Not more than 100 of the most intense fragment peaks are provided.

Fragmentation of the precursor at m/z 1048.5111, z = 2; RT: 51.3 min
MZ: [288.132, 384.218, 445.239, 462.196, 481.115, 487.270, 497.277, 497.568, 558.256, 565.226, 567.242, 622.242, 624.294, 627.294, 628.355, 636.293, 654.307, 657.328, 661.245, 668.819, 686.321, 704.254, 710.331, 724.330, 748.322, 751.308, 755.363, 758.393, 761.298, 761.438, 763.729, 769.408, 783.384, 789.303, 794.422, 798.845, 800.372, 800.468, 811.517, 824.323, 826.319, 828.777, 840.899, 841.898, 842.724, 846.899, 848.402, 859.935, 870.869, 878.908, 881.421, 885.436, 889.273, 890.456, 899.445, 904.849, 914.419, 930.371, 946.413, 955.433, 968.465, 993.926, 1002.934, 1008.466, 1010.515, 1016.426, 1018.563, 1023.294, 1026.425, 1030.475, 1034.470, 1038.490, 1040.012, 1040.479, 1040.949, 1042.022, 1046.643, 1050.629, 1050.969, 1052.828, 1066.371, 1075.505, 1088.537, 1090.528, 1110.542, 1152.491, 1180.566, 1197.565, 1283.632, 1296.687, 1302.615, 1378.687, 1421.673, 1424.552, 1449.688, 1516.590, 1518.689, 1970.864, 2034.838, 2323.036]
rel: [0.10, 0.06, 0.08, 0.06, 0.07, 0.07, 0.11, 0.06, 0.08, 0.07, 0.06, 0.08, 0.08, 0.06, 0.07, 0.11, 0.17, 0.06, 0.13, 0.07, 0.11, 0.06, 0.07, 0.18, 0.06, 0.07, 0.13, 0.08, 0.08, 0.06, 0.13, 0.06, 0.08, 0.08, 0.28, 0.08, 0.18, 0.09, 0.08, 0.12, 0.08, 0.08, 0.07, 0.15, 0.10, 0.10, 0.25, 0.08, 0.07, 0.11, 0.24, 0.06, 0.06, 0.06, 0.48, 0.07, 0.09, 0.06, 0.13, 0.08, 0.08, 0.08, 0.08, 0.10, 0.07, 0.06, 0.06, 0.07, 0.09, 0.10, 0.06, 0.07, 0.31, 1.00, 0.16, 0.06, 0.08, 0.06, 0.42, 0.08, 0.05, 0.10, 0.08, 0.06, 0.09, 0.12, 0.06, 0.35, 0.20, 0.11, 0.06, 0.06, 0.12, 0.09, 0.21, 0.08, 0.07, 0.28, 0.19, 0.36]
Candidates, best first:
- SAELNK(fo)EVSTNTAM(ox)IQTSK - 30%
Matched peaks:
- 899.45: b8
- 1197.57: y11
- 1040.01: p-NH3++
- 794.42: y7
- 848.40: y15++
- 881.42: b16++
- 800.37: b7
- 654.31: b6-NH3
- 1110.54: y10
- 445.24: y4-H2O
- 968.47: b9-H2O
- 1180.57: y11-NH3
- 1302.62: b12

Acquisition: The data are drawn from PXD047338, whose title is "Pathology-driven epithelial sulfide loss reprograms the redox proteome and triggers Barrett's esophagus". Source organism: Homo sapiens. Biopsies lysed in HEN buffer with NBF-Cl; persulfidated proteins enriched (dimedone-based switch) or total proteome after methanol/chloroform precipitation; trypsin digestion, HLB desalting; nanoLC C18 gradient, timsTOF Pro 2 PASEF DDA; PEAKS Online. Recorded for this sample: material: esophageal biopsy. Proteolysis: trypsin. Tandem mass spectra were obtained on timsTOF Pro 2.